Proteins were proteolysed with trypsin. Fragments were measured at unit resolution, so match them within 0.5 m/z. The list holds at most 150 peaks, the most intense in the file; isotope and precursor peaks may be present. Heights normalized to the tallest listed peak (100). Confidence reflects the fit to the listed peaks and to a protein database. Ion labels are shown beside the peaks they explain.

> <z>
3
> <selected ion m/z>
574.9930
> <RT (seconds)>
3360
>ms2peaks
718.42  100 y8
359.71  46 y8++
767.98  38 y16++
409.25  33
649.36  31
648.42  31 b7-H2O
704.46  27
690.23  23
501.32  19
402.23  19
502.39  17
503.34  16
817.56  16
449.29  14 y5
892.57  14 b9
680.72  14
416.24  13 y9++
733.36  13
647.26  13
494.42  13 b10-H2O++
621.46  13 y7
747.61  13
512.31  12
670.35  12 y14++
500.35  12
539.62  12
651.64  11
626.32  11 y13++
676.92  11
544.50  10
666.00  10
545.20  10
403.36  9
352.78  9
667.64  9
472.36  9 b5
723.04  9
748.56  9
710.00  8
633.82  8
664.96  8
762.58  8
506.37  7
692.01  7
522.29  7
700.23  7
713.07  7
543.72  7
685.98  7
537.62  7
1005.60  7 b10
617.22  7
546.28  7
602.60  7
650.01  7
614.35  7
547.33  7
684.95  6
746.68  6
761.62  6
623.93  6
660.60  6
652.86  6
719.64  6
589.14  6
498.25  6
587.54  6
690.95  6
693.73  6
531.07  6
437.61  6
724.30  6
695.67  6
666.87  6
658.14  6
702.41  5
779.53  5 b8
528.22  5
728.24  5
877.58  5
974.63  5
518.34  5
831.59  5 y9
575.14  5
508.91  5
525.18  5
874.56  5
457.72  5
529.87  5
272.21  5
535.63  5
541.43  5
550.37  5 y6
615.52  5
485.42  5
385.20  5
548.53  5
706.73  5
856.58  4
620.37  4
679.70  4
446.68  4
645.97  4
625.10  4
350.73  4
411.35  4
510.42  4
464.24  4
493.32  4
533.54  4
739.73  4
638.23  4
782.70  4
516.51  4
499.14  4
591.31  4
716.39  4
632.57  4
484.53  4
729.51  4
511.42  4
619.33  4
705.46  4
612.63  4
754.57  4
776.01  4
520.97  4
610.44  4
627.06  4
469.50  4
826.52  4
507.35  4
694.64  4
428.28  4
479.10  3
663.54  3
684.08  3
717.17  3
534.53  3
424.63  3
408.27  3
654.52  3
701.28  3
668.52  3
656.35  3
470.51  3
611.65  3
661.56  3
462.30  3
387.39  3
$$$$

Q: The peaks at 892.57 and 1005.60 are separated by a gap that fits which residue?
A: The difference is 113.03, which corresponds to leucine or isoleucine (L/I), residue mass 113.08.

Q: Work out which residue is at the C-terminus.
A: It is lysine (K).

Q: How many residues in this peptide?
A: 18 residues long.

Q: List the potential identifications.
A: STPVSPPLLLPATGGTSK (99%)